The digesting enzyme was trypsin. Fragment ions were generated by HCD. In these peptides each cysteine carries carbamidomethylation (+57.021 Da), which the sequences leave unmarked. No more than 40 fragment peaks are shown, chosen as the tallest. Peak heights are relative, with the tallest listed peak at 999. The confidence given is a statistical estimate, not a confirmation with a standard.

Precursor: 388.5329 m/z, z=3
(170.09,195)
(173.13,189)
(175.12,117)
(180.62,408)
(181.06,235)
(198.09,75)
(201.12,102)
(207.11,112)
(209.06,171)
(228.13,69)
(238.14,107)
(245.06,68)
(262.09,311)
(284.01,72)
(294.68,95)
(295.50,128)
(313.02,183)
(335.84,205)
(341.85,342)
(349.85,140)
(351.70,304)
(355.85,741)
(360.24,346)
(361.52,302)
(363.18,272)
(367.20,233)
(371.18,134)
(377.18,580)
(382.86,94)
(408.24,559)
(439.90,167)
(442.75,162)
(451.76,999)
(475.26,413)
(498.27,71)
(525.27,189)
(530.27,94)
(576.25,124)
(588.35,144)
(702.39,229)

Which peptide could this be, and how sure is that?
{"NM[+15.9949]SLNIDGKR": 0.99}

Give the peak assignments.
175.12: y1+; 360.24: y3+; 180.62: y3++; 475.26: y4+; 238.14: y4++; 588.35: y5+; 294.68: y5++; 702.39: y6+; 351.70: y6++; 408.24: y7++; 451.76: y8++; 525.27: y9++; 262.09: b2+; 576.25: b5+; 442.75: y8-H2O++; 198.09: b2-CH4SO+; 245.06: b2-NH3+; 367.20: p-CH4SO+++; 382.86: p-NH3+++; 173.13: internal SL-CO; 201.12: internal SL; 228.13: internal LN

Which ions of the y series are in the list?
y1, y3, y4, y5, y6, y7, y8 and y9.

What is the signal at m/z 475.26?
The signal at m/z 475.26 is annotated y4+: the last 4 residues (DGKR), charge 1+.